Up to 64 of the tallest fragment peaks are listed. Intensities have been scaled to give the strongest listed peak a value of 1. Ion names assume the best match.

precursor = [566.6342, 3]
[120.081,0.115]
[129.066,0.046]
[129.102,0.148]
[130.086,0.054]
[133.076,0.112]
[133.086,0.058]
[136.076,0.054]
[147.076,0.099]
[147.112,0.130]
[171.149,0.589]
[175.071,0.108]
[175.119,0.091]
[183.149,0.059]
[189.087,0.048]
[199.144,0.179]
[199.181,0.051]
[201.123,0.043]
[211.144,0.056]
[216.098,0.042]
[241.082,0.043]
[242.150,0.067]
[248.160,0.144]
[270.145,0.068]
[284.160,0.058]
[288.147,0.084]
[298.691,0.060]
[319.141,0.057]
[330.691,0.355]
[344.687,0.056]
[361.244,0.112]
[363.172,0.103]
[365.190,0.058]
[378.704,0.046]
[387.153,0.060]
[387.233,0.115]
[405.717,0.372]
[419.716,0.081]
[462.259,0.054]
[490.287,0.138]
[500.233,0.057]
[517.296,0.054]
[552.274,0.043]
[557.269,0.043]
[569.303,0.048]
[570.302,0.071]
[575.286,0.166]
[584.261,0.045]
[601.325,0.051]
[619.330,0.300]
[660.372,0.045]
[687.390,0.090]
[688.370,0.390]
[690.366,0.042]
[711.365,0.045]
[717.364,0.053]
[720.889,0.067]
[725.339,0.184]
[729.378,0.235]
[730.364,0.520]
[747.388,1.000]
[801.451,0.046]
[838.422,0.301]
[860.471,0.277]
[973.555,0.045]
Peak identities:
147.11,y1+ +K
248.16,y2+ +T
361.24,y3+ +L
490.29,y4+ +E
619.33,y5+ +E
747.39,y6+ +Q
860.47,y7+ +I
973.56,y8+ +I
175.07,b2+ +SS
725.34,b5+ +IK[Hex]M[Oxidation]
363.17,b5++
838.42,b6+ +I
419.72,b6++
129.10,y1-H2O+
130.09,y1-NH3+
601.33,y5-H2O+
729.38,y6-H2O+
730.36,y6-NH3+
365.19,y6-H2O++
270.15,b3-H2O+
717.36,b11-NH3++
147.08,a2+
201.12,internal SI
242.15,internal IQ
387.15,internal QEE
500.23,internal IQEE
Peptide: SSIK[Hex]M[Oxidation]IIQEELTK
How sure: very likely, 90%
Modified residues: a hexose on K4 and oxidation on M5
Matched intensity: 53%
Bond coverage: 9 of 12
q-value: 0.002
Measured neutral mass: 1696.881 Da

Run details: Origin (species): Arabidopsis thaliana. Sample conditions: material: seedling nuclei; time: 10 days old; genotype: DEK3 T313D-GFP (phospho-mimic); treatment: GFP immunoprecipitation; extract: anti-GFP pull-down of cross-linked nuclear extract. Proteolysis was carried out with trypsin. Acquisition: HCD on Q Exactive.